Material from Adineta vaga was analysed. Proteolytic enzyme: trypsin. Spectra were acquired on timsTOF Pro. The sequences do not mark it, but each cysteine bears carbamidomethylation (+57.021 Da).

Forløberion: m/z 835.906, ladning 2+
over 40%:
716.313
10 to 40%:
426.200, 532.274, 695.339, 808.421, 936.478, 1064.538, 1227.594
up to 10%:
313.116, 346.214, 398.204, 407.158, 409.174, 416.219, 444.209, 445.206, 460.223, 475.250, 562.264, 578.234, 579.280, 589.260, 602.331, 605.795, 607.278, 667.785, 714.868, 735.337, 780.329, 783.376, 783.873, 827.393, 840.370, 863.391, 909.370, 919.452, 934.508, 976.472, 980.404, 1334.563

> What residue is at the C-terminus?
Lysine, K.

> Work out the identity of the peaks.
313.116 → b4-H2O
346.214 → y3
426.200 → b5-H2O
444.209 → b5
460.223 → y8-NH3²⁺
475.250 → y4
532.274 → y5
579.280 → a6
589.260 → b6-H2O
605.795 → y10-NH3²⁺
607.278 → b6
695.339 → y6
735.337 → b7
808.421 → y7
827.393 → p-NH3²⁺
863.391 → b8
919.452 → y8-NH3
936.478 → y8
976.472 → b9
1064.538 → y9
1227.594 → y10

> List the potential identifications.
GGESIYQQLYGEQAK
Chance of being right: 99%
Not ruled out: none found

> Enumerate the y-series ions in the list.
y3, y4, y5, y6, y7, y8, y9 and y10.